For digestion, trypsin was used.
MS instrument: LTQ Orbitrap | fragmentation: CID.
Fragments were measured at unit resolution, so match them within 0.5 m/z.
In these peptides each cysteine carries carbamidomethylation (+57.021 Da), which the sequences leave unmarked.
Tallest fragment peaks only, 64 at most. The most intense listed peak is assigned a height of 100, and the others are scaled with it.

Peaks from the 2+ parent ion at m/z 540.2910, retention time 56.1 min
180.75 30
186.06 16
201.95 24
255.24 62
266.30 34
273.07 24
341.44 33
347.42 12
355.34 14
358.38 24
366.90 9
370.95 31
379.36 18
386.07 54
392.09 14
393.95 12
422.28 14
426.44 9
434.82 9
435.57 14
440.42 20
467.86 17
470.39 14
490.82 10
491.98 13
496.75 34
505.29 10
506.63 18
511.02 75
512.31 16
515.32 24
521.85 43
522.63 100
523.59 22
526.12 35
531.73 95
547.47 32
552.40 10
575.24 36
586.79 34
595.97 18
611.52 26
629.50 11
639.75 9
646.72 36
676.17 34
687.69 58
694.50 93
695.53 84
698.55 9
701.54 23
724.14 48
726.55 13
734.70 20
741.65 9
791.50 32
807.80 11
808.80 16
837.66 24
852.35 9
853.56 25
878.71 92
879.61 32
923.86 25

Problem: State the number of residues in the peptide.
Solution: Residues: 10.

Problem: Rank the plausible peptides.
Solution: SNAIFLSEAK
How sure: firm

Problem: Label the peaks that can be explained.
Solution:
| m/z | ion |
|---|---|
| 255.24 | b3-H2O |
| 273.07 | b3 |
| 347.42 | y3 |
| 358.38 | a4 |
| 515.32 | b5-H2O |
| 531.73 | precursor-H2O++ |
| 547.47 | y5 |
| 629.50 | b6-NH3 |
| 694.50 | y6 |
| 878.71 | y8 |
| 879.61 | y8 M+1 |

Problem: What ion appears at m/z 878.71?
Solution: The ion at m/z 878.71 is y8, corresponding to the last 8 residues (AIFLSEAK), charge 1+.